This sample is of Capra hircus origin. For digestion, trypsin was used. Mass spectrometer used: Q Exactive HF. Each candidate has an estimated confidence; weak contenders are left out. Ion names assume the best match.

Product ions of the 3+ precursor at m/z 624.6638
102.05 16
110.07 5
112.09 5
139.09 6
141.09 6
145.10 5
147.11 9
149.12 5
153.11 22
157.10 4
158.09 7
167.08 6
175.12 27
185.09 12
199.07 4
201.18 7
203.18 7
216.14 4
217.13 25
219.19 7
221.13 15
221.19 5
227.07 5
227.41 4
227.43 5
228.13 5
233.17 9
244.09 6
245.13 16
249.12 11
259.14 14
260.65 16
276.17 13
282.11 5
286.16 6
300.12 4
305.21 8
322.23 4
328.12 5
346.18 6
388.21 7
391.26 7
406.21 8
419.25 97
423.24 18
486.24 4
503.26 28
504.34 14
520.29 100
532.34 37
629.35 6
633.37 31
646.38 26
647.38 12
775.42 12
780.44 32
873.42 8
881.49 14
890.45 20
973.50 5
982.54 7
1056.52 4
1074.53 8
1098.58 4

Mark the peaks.
102.05,imm(E)
112.09,imm(R-17)
158.09,y1-17
175.12,y1
217.13,internal PF-28
221.13,internal TF-28
228.13,internal LN
244.09,internal NE
245.13,internal PF
249.12,internal TF
259.14,y2-17
260.65,y4(2+)
276.17,y2
346.18,internal PFT
391.26,a1
406.21,y3-17
419.25,b1
423.24,y3
503.26,y4-17
504.34,a2
520.29,y4
532.34,b2
629.35,b3-17
633.37,y5
646.38,b3
775.42,b4
780.44,y6
873.42,b5-17
881.49,y7
890.45,b5
973.50,b6-18
982.54,y8
1074.53,b7-18

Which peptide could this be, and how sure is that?
[iTRAQ8plex]-NLNEDTTFLPFTR
Chance of being right: 0.99

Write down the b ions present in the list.
b1, b2, b3, b4 and b5.

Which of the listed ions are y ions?
y1, y2, y3, y4, y5, y6, y7 and y8.